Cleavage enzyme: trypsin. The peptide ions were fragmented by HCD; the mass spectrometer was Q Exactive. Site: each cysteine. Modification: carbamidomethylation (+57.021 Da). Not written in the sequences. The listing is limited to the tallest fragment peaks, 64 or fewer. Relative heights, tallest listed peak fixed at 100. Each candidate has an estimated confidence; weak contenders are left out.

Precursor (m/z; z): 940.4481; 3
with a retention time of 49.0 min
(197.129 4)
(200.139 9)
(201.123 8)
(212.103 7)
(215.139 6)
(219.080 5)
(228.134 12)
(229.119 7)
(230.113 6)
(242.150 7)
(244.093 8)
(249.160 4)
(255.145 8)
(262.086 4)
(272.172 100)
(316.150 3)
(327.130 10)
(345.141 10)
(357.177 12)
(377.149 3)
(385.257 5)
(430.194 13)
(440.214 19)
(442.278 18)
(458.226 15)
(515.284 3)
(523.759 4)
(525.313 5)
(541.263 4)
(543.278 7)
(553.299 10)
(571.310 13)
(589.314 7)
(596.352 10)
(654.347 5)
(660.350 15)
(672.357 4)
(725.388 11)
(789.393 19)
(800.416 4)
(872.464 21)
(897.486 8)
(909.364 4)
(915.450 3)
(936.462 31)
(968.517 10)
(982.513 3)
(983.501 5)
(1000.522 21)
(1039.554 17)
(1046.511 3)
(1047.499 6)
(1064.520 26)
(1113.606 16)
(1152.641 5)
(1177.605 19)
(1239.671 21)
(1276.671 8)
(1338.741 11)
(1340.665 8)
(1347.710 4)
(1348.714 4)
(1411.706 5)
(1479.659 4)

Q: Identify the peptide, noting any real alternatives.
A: IDQTLTQDSTGTM(+15.99)AYLQFEAM(+15.99)GIPR - secure, 99%

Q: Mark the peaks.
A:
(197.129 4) int(TL-H2O)
(200.139 9) unknown
(201.123 8) a2
(212.103 7) int(QT-H2O)
(215.139 6) int(TL)
(219.080 5) int(M(+15.99)A)
(228.134 12) unknown
(229.119 7) b2
(230.113 6) int(QT)
(242.150 7) int(LQ)
(244.093 8) int(DQ)
(249.160 4) unknown
(255.145 8) y2-NH3
(262.086 4) unknown
(272.172 100) y2
(316.150 3) unknown
(327.130 10) int(DQT-H2O)
(345.141 10) int(DQT)
(357.177 12) b3
(377.149 3) int(GTM(+15.99)A)
(385.257 5) y3
(430.194 13) unknown
(440.214 19) b4-H2O
(442.278 18) y4
(458.226 15) b4
(515.284 3) unknown
(523.759 4) y9-H2O^2+
(525.313 5) y5-CH4SO
(541.263 4) unknown
(543.278 7) unknown
(553.299 10) b5-H2O
(571.310 13) b5
(589.314 7) y5
(596.352 10) y6-CH4SO
(654.347 5) b6-H2O
(660.350 15) y6
(672.357 4) b6
(725.388 11) unknown
(789.393 19) y7
(800.416 4) b7
(872.464 21) y8-CH4SO
(897.486 8) unknown
(909.364 4) unknown
(915.450 3) b8
(936.462 31) y8
(968.517 10) unknown
(982.513 3) unknown
(983.501 5) unknown
(1000.522 21) y9-CH4SO
(1039.554 17) unknown
(1046.511 3) y9-H2O
(1047.499 6) y9-NH3
(1064.520 26) y9
(1113.606 16) y10-CH4SO
(1152.641 5) unknown
(1177.605 19) y10
(1239.671 21) unknown
(1276.671 8) y11-CH4SO
(1338.741 11) unknown
(1340.665 8) y11
(1347.710 4) y12-CH4SO
(1348.714 4) y12-CH4SO iso1
(1411.706 5) y12
(1479.659 4) b14

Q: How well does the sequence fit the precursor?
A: The error is +2.5 ppm relative to the theoretical m/z of 940.4457.

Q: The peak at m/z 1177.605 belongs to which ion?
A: The signal at m/z 1177.605 corresponds to y10, namely the last 10 residues (LQFEAMGIPR), charge 1+.